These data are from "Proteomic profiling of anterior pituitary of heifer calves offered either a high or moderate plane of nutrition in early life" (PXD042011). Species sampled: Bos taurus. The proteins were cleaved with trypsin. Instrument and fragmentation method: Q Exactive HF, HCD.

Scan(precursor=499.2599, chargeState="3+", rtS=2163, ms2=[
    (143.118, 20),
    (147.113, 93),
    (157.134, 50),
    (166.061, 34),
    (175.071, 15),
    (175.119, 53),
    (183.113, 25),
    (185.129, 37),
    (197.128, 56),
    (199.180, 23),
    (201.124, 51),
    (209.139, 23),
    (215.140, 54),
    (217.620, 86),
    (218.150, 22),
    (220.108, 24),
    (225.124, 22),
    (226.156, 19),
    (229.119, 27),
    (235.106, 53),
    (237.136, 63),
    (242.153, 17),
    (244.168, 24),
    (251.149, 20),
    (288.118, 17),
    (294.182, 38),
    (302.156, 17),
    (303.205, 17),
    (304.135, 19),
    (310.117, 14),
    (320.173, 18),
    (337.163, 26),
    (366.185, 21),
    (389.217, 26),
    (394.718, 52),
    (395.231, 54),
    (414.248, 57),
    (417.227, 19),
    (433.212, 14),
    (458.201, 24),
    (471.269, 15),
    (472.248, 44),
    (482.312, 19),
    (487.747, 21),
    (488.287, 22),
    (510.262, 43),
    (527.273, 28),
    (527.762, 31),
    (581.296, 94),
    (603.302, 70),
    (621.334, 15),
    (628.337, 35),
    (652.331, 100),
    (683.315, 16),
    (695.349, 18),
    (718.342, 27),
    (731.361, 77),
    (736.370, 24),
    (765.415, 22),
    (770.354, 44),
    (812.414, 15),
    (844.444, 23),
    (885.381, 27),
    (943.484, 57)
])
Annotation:
- 147.113: y1
- 294.182: y2
- 395.231: y3
- 510.262: y4
- 581.296: y5
- 652.331: y6
- 765.415: y7
- 337.163: b3
- 603.302: b5
- 302.156: b5++
- 731.361: b6
- 366.185: b6++
- 844.444: b7
- 288.118: int(ADT)
Best candidate: AQHLH[Oxidation]QLAADTFK, more likely than not, 70%; alternatively something unlisted, less likely, 30%
Measured neutral mass: 1494.758 Da